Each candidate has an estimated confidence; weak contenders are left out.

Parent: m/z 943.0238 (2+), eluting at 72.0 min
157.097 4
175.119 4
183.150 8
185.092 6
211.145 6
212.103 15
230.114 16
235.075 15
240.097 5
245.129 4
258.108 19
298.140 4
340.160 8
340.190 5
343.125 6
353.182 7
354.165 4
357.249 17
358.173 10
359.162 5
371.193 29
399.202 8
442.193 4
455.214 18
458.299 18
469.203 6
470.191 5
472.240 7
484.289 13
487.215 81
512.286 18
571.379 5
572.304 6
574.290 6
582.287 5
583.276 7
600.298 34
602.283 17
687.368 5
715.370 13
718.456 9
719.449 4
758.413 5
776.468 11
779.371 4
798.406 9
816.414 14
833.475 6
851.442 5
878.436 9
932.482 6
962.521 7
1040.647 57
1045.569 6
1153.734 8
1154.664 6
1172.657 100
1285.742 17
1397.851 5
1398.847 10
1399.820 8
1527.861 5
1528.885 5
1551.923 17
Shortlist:
#1 [Carbamidomethyl]-ATQELIPIEDFITPLK (55%)
Peak labels: 357.249 = y3, 458.299 = y4, 571.379 = y5, 718.456 = y6, 833.475 = y7, 962.521 = y8, 1172.657 = y10, 1285.742 = y11, 1527.861 = y13, 230.114 = b2, 358.173 = b3, 487.215 = b4, 600.298 = b5, 212.103 = b2-H2O, 340.160 = b3-H2O, 469.203 = b4-H2O, 470.191 = b4-NH3, 582.287 = b5-H2O, 583.276 = b5-NH3, 572.304 = a5, 183.150 = int IP-CO, 211.145 = int IP, 240.097 = int QE-H2O, 258.108 = int QE, 353.182 = int QEL-H2O, 371.193 = int QEL, 455.214 = int PIED, 472.240 = int TQEL, 602.283 = int PIEDF, 715.370 = int PIEDFI

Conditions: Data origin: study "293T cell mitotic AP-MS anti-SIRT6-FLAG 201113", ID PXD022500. Sample from Homo sapiens. Experimental condition: strain: HEK293T; material: cells; treatment: paclitaxel (mitotic arrest); time: mitosis; medium: DMEM with 10% fetal bovine serum; extract: anti-FLAG immunoprecipitation, in-gel digest. Protease for the digest: trypsin. MS2 spectra: HCD, acquired on Q Exactive HF.